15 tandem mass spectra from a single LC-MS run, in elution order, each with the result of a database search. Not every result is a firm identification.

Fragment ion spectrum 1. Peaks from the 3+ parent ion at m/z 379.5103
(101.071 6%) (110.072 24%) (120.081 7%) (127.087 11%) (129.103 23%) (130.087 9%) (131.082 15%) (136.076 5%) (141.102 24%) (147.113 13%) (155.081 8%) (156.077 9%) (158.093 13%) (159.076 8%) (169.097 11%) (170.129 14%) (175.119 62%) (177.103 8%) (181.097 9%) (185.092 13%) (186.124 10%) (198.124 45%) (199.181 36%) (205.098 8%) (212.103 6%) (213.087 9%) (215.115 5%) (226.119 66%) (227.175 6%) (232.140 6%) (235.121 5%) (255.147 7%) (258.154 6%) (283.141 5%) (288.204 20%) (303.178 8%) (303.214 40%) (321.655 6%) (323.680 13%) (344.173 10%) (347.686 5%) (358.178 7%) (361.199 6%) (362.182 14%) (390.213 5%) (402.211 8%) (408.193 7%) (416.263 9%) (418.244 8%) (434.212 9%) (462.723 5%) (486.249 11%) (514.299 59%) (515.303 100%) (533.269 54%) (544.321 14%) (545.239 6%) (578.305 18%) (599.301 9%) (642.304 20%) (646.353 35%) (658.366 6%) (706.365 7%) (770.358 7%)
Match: PDGPGAPHM[Oxidation]GGK (90%)
Molecular formula: C47H73N15O16S
Calculated mass: 1135.5080 Da
Bonds covered: 7 of 11
Protein match: RNA-binding protein FUS (Q6J4Y8)
Organism: Gallus gallus
Identified fragments: 110.07 (H immonium), 129.10 (y1-H2O), 642.30 (y6), 578.31 (y6-CH4SO), 131.08 (y3 2+), 147.11 (y1), 185.09 (a2), 186.12 (y2-H2O), 434.21 (y9 2+), 130.09 (y1-NH3), 213.09 (b2), 402.21 (y9-CH4SO 2+), 770.36 (y8), 706.37 (y8-CH4SO), 358.18 (prec-CH4SO 3+), 408.19 (y4), 321.66 (y6 2+), 462.72 (y10 2+)

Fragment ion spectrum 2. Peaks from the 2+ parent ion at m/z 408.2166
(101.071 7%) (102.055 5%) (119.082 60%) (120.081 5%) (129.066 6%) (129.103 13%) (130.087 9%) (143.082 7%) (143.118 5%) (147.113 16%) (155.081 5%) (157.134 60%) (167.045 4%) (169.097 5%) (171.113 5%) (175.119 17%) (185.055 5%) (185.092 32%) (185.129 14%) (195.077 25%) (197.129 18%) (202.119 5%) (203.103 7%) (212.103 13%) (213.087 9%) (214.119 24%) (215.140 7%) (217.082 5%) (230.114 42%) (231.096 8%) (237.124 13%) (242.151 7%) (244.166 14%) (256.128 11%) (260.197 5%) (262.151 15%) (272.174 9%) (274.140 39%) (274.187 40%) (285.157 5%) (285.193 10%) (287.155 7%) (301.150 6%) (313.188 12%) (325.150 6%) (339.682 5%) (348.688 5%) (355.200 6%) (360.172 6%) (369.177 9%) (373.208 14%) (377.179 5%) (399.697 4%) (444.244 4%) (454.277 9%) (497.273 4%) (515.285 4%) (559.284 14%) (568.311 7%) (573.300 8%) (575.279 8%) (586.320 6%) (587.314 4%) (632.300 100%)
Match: TQAAAVATT[Dehydrated] (55%) or TQAAAVAT[Dehydrated]T (30%)
Same sequence; the site is what is uncertain.
Protein match: Small ribosomal subunit protein uS5 (RPS2, A0A8V0Z985)
Organism: Gallus gallus
Identified fragments (best match): 230.11 (b2), 274.14 (y3), 185.09 (y2-H2O), 214.12 (internal-AAA), 373.21 (y4), 212.10 (b2-H2O), 313.19 (internal-AAAV), 256.13 (y3-H2O), 213.09 (b2-NH3), 101.07 (Q immonium), 203.10 (y2), 242.15 (internal-AAV), 568.31 (y7-H2O), 301.15 (b3), 586.32 (y7), 355.20 (y4-H2O), 102.06 (y1), 202.12 (a2), 444.24 (y5), 515.29 (y6), 497.27 (y6-H2O)

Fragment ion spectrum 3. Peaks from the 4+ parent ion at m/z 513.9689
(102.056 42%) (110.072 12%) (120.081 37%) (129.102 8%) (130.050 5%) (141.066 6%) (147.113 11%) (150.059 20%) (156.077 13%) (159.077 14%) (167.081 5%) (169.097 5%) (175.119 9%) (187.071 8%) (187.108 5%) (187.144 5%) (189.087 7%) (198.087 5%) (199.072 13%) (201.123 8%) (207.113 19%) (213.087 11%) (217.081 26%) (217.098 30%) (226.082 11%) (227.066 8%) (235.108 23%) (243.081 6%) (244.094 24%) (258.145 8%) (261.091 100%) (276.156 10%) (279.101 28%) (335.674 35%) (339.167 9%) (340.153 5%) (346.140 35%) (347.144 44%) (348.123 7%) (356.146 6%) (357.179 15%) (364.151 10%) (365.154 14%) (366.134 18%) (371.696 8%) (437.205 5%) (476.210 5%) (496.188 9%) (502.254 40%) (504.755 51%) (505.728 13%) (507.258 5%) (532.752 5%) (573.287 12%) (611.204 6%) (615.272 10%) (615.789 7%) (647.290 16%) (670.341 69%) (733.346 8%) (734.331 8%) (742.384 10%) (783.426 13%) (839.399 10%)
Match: LSADDEEGGDIERPEHM[Oxidation]H (75%)
Identified fragments: 102.06 (E immonium), 647.29 (y11 2+), 156.08 (y1), 110.07 (H immonium), 201.12 (b2), 476.21 (y7 2+), 532.75 (y8 2+)

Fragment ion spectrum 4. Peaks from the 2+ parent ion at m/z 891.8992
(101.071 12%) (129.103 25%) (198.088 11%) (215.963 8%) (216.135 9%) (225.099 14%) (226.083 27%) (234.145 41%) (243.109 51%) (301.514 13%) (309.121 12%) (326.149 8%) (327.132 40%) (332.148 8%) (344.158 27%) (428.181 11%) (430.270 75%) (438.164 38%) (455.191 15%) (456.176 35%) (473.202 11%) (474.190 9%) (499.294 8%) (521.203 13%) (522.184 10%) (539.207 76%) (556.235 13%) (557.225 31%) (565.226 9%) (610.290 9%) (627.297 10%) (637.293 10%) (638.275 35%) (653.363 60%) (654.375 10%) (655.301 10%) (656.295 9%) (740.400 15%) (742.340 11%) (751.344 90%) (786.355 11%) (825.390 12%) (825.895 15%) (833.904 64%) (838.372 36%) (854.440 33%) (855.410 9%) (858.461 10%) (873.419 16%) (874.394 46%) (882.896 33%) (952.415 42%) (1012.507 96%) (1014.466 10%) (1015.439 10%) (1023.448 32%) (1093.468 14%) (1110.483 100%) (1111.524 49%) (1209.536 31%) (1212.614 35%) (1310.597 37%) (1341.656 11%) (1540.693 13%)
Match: QNTETVSANSPGS[Phospho]PVSK (98%)
Molecular formula: C69H116N21O32P
Calculated mass: 1781.7833 Da
Bonds covered: 11 of 16
Protein match: Nuclear receptor coactivator 7 (NCOA7, Q5ZMS4)
Organism: Gallus gallus
Identified fragments: 1110.48 (y11), 1012.51 (y11-H3PO4), 751.34 (y7), 430.27 (y4), 653.36 (y7-H3PO4), 243.11 (b2), 952.42 (y9), 234.15 (y2), 327.13 (b3-NH3), 1310.60 (y13), 838.37 (y8), 456.18 (b4-NH3), 1212.61 (y13-H3PO4), 882.90 (prec-H2O 2+), 854.44 (y9-H3PO4), 1023.45 (y10), 557.23 (b5-NH3), 1209.54 (y12), 226.08 (b2-NH3), 344.16 (b3), 129.10 (y1-H2O), 740.40 (y8-H3PO4), 455.19 (b4-H2O), 1093.47 (y11-NH3), 225.10 (b2-H2O), 556.24 (b5-H2O), 1540.69 (y15), 101.07 (a1), 742.34 (b7-H2O), 473.20 (b4), 1341.66 (y14-H3PO4), 655.30 (b6-H2O), 1015.44 (b10-NH3), 1014.47 (b10-H2O), 656.30 (b6-NH3), 216.14 (y2-H2O), 326.15 (b3-H2O), 499.29 (y5-H3PO4), 332.15 (internal-TET)

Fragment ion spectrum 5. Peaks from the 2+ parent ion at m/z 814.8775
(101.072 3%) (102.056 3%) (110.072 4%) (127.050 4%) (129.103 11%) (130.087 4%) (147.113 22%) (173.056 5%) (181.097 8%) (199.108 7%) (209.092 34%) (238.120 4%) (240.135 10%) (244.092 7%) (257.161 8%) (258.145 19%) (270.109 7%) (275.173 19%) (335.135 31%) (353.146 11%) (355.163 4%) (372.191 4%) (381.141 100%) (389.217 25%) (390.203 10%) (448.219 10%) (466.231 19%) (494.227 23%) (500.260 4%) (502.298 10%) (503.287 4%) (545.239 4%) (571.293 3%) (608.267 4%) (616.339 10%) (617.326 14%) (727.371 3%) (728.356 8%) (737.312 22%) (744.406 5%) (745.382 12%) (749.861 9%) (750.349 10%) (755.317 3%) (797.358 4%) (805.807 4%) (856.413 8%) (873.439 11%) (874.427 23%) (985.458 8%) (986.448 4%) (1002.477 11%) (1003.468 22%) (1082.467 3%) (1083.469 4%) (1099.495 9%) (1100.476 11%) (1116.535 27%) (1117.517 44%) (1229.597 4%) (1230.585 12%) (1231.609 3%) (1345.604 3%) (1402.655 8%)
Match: EPGDLNEEQN[Deamidated]LNQK (60%) or EPGDLNEEQNLN[Deamidated]QK (30%) or EPGDLNEEQ[Deamidated]NLNQK (5%)
Same sequence; the site is what is uncertain.
Protein match: Motile sperm domain containing 2 (MOSPD2, A0A8V0X9A6)
Organism: Gallus gallus
Identified fragments (best match): 381.14 (b4-H2O), 1117.52 (y9), 209.09 (b2-H2O), 389.22 (y3), 874.43 (y7), 494.23 (b5-H2O), 737.31 (b7-H2O), 147.11 (y1), 1003.47 (y8), 258.15 (y2-NH3), 275.17 (y2), 617.33 (y5), 745.38 (y6), 1230.59 (y10), 1100.48 (y9-NH3), 129.10 (y1-H2O), 750.35 (y13 2+), 502.30 (y4), 1099.50 (y9-H2O), 728.36 (y6-NH3), 1402.66 (y12), 856.41 (y7-H2O), 985.46 (y8-H2O), 257.16 (y2-H2O), 199.11 (a2), 244.09 (internal-NE), 270.11 (internal-PGD), 173.06 (internal-GD), 130.09 (y1-NH3), 608.27 (b6-H2O), 372.19 (y3-NH3), 986.45 (y8-NH3), 101.07 (Q immonium), 1345.60 (y11), 102.06 (a1), 755.32 (b7)

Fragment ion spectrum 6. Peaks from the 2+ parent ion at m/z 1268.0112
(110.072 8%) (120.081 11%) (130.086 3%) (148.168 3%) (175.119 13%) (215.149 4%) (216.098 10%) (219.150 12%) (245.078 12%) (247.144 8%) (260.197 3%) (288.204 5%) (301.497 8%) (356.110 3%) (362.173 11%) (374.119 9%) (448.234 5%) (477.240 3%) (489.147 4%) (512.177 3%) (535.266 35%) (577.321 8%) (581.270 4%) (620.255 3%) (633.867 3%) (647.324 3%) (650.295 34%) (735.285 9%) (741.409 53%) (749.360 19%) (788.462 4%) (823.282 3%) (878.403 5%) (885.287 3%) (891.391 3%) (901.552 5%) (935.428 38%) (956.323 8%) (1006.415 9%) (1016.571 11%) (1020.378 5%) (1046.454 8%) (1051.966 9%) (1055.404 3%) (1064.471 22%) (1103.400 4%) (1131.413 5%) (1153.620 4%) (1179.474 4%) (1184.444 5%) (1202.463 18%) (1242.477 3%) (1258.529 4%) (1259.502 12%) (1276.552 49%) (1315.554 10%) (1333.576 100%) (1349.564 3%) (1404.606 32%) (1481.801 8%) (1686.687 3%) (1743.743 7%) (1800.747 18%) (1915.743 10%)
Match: FVDEEDGGD[Dehydrated]GQAGPDEGEVDSC[Carbamidomethyl]LR (85%)
Molecular formula: C102H151N29O45S
Calculated mass: 2534.0140 Da
Bonds covered: 18 of 23
Identified fragments: 1333.58 (y12), 1276.55 (y11), 935.43 (y8), 535.27 (y4), 650.30 (y5), 1404.61 (y13), 1064.47 (y9), 749.36 (y6), 1202.46 (b12), 1800.75 (y18), 175.12 (y1), 245.08 (internal-DE), 219.15 (a2), 1259.50 (b13), 120.08 (F immonium), 362.17 (b3), 1915.74 (y19), 1315.55 (y12-H2O), 374.12 (internal-DEE), 735.29 (b6), 1046.45 (y9-H2O), 247.14 (b2), 1743.74 (y17), 878.40 (y7), 1184.44 (b12-H2O), 288.20 (y2), 1131.41 (b11), 448.23 (y3), 489.15 (internal-DEED), 1258.53 (y11-H2O), 620.26 (b5), 1686.69 (y16), 356.11 (internal-DEE-H2O)

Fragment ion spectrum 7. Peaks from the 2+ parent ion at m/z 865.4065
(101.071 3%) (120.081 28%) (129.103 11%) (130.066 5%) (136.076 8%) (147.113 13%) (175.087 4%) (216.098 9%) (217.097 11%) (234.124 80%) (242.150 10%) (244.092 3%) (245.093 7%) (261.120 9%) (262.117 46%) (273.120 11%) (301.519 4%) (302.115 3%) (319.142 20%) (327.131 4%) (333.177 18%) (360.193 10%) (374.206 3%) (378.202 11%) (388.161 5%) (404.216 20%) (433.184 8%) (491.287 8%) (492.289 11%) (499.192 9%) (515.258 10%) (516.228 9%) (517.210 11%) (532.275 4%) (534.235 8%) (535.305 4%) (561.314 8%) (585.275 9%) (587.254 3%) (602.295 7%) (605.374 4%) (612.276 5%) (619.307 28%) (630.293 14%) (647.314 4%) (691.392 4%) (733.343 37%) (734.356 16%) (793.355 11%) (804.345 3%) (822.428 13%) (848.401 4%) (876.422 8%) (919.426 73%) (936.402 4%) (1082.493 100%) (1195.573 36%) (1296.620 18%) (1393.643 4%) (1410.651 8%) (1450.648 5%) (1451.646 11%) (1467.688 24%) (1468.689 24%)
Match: NFGNTLYWNSQAADK via the M+1 peak (99%)
Molecular formula: C77H109N21O25
Calculated mass: 1727.7903 Da
Bonds covered: 13 of 14
Protein match: Carrier domain-containing protein (LOC420486, A0A8V0XKA1)
Organism: Gallus gallus
Identified fragments: 1082.49 (y9), 234.12 (a2), 919.43 (y8), 262.12 (b2), 733.34 (y7), 1195.57 (y10), 120.08 (F immonium), 619.31 (y6), 1468.69 (b13 13C), 1467.69 (b13), 404.22 (y4), 319.14 (b3), 1296.62 (y11), 333.18 (y3), 734.36 (y13 2+), 630.29 (b6-NH3), 147.11 (y1), 378.20 (internal-TLY), 1451.65 (b13-NH3 13C), 273.12 (internal-GNT), 517.21 (b5-NH3), 793.36 (b7-NH3), 129.10 (y1-H2O), 360.19 (internal-TLY-H2O), 216.10 (internal-NT), 516.23 (b5-H2O), 433.18 (b4), 534.24 (b5), 136.08 (Y immonium), 1410.65 (y12), 245.09 (b2-NH3), 1450.65 (b13-NH3), 388.16 (internal-WNS), 532.28 (y5), 1393.64 (y12-NH3), 647.31 (b6), 101.07 (Q immonium), 302.12 (b3-NH3)

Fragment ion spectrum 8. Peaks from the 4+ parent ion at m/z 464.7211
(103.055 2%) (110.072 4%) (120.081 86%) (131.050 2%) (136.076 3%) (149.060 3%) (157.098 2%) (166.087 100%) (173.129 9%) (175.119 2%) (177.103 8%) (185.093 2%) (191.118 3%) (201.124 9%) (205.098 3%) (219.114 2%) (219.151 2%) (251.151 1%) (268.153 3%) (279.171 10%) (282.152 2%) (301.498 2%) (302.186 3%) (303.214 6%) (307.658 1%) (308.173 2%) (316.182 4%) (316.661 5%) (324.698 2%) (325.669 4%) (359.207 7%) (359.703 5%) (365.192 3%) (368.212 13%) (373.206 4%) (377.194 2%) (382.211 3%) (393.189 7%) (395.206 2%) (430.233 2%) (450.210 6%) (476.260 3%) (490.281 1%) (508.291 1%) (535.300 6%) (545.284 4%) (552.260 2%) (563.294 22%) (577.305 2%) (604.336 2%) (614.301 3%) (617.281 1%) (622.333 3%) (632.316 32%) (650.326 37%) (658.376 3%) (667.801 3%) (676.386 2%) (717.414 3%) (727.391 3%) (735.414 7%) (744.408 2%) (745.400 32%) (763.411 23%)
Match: NSNTTENAVC[Carbamidomethyl]SLAVAM[Oxidation]R via the M+2 peak (40%)
Identified fragments: 745.40 (y7-H2O), 763.41 (y7), 563.29 (y5), 393.19 (y3), 373.21 (y7-H2O 2+), 382.21 (y7 2+), 676.39 (y6), 175.12 (y1), 282.15 (y5 2+)

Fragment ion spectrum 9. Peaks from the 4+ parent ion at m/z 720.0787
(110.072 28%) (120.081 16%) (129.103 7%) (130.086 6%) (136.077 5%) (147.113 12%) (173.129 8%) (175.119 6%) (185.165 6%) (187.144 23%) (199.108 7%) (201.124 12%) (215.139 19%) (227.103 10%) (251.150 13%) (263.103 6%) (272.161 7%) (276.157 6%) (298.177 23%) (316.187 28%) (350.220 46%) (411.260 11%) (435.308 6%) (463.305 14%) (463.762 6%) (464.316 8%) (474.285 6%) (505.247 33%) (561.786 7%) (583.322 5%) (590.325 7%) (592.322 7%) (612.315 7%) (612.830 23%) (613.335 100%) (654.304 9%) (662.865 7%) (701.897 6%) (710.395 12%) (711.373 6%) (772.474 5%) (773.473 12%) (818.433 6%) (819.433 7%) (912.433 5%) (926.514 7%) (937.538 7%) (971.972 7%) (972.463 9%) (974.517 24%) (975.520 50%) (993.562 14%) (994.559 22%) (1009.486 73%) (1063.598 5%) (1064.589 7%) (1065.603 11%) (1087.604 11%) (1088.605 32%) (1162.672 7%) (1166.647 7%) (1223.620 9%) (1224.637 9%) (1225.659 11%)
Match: FDPETNTEDSC[Carbamidomethyl]TYHPGVPVFHDALK via the M+1 peak (85%)
Molecular formula: C127H182N32O43S
Calculated mass: 2875.2759 Da
Bonds covered: 6 of 24
Protein match: Cysteine and histidine-rich domain-containing protein 1 (CHORDC1, Q5ZML4)
Organism: Gallus gallus
Identified fragments: 110.07 (H immonium), 120.08 (F immonium), 147.11 (y1), 654.30 (y23 4+), 129.10 (y1-H2O), 1064.59 (y10-H2O), 590.33 (y11 2+), 926.51 (y8), 971.97 (y17 2+), 130.09 (y1-NH3), 263.10 (b2), 463.76 (y8 2+), 583.32 (y5), 136.08 (Y immonium)

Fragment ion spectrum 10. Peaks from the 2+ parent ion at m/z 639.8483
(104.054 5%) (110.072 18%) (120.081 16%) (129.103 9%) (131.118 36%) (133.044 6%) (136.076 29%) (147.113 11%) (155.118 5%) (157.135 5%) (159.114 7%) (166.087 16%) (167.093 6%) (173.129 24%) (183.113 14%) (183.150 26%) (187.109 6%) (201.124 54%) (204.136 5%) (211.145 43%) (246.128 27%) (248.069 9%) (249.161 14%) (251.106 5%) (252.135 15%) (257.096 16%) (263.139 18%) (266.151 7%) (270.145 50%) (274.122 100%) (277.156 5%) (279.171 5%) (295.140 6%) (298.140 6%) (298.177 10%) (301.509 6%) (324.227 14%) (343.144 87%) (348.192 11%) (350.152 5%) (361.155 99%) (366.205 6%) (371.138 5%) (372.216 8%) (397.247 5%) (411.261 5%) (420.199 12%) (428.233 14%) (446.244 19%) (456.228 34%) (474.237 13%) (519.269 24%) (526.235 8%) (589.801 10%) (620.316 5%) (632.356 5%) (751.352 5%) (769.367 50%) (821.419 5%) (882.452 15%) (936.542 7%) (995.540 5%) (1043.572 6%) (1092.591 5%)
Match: VSPLLPANHVTM (85%)
Molecular formula: C57H95N15O16S
Calculated mass: 1277.6802 Da
Bonds covered: 5 of 11
Protein match: Isoleucine--tRNA ligase, mitochondrial (IARS2, Q5ZKA2)
Organism: Gallus gallus
Identified fragments: 769.37 (y7), 110.07 (H immonium), 882.45 (y8), 159.11 (a2), 266.15 (b3-H2O), 187.11 (b2), 251.11 (y2), 397.25 (b4), 995.54 (y9), 104.05 (M immonium), 751.35 (y7-H2O), 1092.59 (y10)

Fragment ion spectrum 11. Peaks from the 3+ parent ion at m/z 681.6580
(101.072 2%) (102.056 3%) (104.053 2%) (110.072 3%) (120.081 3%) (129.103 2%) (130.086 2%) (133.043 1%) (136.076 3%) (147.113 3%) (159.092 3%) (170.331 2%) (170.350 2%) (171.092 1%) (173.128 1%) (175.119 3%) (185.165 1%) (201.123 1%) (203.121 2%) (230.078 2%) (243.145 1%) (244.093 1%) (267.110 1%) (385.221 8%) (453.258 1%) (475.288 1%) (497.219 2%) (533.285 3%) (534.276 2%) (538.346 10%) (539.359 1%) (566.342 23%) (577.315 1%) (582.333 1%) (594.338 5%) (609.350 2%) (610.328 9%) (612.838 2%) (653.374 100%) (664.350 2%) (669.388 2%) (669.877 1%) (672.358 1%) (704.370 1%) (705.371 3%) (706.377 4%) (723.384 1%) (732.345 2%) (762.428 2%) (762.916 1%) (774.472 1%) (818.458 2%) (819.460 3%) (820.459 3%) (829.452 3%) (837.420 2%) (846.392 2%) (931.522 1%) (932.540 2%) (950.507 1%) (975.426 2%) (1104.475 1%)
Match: NDEC[Carbamidomethyl]WLAN[Deamidated]QHSLVSQLK (40%) or N[Deamidated]DEC[Carbamidomethyl]WLANQHSLVSQLK (30%) or NDEC[Carbamidomethyl]WLANQ[Deamidated]HSLVSQLK (10%) or NDEC[Carbamidomethyl]WLANQHSLVSQLK via the M+1 peak (5%)
Either deamidation, or the instrument picked a heavier isotope.
Protein match: Transformation/transcription domain associated protein (TRRAP, A0A8V0ZNI1)
Organism: Gallus gallus
Identified fragments (best match): 147.11 (y1), 102.06 (E immonium), 110.07 (H immonium), 159.09 (W immonium), 230.08 (b2), 129.10 (y1-H2O), 101.07 (Q immonium), 130.09 (y1-NH3), 762.92 (y13 2+), 475.29 (y4), 669.88 (y12 2+), 133.04 (C(cam) immonium), 774.47 (y7)

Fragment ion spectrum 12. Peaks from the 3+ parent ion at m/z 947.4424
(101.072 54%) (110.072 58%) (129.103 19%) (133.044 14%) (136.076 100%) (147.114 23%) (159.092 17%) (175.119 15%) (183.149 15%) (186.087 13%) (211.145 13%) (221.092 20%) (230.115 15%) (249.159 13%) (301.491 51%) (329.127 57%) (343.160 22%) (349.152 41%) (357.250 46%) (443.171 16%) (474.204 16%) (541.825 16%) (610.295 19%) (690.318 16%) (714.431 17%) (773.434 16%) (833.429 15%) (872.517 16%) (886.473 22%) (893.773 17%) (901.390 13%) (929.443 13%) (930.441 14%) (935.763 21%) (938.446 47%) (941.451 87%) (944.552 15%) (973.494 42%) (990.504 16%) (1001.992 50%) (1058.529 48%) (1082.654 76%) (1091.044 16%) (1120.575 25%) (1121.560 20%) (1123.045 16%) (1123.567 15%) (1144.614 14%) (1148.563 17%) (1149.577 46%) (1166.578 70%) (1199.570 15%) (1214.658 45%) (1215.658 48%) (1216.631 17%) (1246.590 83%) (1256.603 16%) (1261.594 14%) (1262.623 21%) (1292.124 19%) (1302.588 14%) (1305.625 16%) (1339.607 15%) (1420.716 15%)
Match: YGQC[Carbamidomethyl]SEIC[Carbamidomethyl]GANHSYMPIVVESTPLK (90%)
Molecular formula: C122H190N32O40S3
Calculated mass: 2839.2979 Da
Bonds covered: 11 of 24
Identified fragments: 136.08 (Y immonium), 941.45 (prec-H2O 3+), 1246.59 (y22 2+), 1082.65 (y10), 1166.58 (y21 2+), 110.07 (H immonium), 101.07 (Q immonium), 1001.99 (y18 2+), 1058.53 (y19 2+), 357.25 (y3), 349.15 (b3), 147.11 (y1), 221.09 (b2), 129.10 (y1-H2O), 541.83 (y10 2+), 872.52 (y8), 773.43 (y7), 1123.05 (y20 2+), 183.15 (internal-PI-CO), 133.04 (C(cam) immonium), 211.15 (internal-PI), 186.09 (internal-GQ)

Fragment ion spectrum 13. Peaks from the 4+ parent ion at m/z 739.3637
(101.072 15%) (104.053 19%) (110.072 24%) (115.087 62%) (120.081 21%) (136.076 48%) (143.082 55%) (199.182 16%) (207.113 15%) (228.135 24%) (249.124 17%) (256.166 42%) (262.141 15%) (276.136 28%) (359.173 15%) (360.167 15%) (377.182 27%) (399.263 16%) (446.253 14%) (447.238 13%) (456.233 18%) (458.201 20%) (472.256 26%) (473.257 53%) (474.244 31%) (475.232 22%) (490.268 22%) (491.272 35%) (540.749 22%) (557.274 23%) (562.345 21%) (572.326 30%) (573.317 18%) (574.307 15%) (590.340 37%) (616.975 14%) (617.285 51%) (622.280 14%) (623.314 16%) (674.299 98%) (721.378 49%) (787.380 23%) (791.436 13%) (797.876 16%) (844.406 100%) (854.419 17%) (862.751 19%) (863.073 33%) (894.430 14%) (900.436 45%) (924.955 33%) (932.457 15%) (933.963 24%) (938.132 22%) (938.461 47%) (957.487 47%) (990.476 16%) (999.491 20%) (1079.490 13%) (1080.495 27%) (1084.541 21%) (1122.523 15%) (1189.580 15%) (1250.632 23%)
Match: AALLDNLHDELHGHTQTMLGLGPEEDK (85%)
Molecular formula: C126H200N36O44S
Calculated mass: 2953.4240 Da
Bonds covered: 12 of 26
Protein match: Rap1 GTPase-activating protein 2 (RAP1GAP2, Q5ZMV8)
Organism: Gallus gallus
Identified fragments: 844.41 (y8), 674.30 (y6), 115.09 (a2), 143.08 (b2), 617.29 (y5), 957.49 (y9), 938.46 (y25 3+ 13C), 900.44 (y24 3+), 256.17 (b3), 924.96 (b17-H2O 2+), 228.14 (internal-NL), 110.07 (H immonium), 933.96 (b17 2+), 787.38 (y7), 938.13 (y25 3+), 1084.54 (b20 2+), 999.49 (b18 2+), 104.05 (M immonium), 862.75 (y23 3+), 990.48 (b18-H2O 2+), 797.88 (y15-H2O 2+), 1122.52 (y20 2+), 262.14 (y2), 1189.58 (y11), 101.07 (Q immonium)

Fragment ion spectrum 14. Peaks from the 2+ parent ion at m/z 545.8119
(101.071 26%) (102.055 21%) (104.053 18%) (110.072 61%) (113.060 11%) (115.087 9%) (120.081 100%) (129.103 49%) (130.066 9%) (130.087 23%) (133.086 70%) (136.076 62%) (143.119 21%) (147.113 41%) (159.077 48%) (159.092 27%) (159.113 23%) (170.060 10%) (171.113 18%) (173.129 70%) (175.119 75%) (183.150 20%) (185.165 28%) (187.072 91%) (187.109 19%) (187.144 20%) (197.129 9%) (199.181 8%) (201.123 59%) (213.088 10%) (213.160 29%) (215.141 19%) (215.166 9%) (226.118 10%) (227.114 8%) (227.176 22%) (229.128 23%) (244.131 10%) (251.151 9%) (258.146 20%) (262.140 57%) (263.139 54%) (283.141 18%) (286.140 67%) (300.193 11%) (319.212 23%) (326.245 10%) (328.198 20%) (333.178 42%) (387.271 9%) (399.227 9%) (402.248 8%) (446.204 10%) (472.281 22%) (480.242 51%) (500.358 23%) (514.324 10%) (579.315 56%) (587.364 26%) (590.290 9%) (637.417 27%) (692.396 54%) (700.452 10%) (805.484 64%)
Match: DAVLLVFAN[Deamidated]K (99%)
Molecular formula: C51H83N11O15
Calculated mass: 1089.6070 Da
Bonds covered: 8 of 9
Identified fragments: 120.08 (F immonium), 187.07 (b2), 286.14 (b3), 805.48 (y7), 262.14 (y2), 579.32 (y5), 692.40 (y6), 480.24 (y4), 129.10 (y1-H2O), 159.08 (a2), 333.18 (y3), 147.11 (y1), 130.09 (y1-NH3), 258.15 (a3), 326.25 (internal-VLL), 244.13 (y2-H2O), 399.23 (b4)

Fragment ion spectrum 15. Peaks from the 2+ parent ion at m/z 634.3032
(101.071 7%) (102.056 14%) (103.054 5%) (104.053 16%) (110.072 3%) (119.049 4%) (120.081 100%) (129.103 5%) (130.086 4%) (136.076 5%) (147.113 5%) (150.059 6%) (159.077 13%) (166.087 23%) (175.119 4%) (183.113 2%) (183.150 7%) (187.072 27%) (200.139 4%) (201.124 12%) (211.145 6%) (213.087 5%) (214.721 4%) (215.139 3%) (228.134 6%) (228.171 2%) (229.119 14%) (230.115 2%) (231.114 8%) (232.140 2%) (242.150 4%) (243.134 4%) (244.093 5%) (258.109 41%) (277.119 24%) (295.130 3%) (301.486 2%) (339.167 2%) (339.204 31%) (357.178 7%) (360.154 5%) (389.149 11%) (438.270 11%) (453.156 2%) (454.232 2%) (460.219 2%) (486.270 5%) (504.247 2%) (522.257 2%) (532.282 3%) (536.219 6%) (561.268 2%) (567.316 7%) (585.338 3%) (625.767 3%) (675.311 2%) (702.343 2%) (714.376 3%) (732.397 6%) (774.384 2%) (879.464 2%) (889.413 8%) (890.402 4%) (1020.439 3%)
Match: DAAMFPIQVEF (99%)
Molecular formula: C59H86N12O17S
Calculated mass: 1266.5955 Da
Bonds covered: 7 of 10
Identified fragments: 120.08 (F immonium), 258.11 (b3), 339.20 (internal-PIQ), 187.07 (b2), 277.12 (y2-H2O), 166.09 (y1), 104.05 (M immonium), 102.06 (E immonium), 229.12 (internal-VE), 159.08 (a2), 201.12 (internal-VE-CO), 389.15 (b4), 438.27 (internal-PIQV), 101.07 (Q immonium), 567.32 (internal-PIQVE), 357.18 (internal-QVE), 183.15 (internal-PI-CO), 536.22 (b5), 211.15 (internal-PI), 732.40 (y6), 228.13 (internal-QV), 486.27 (internal-FPIQ), 200.14 (internal-QV-CO), 242.15 (internal-IQ), 295.13 (y2), 522.26 (y4), 879.46 (y7), 339.17 (internal-QVE-H2O), 504.25 (y4-H2O), 230.12 (a3)

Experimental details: Sample conditions: organism: Gallus gallus; fraction: high-pH fraction 7. Proteolysis was carried out with trypsin. The measurements used Q Exactive as the mass spectrometer and HCD for fragmentation.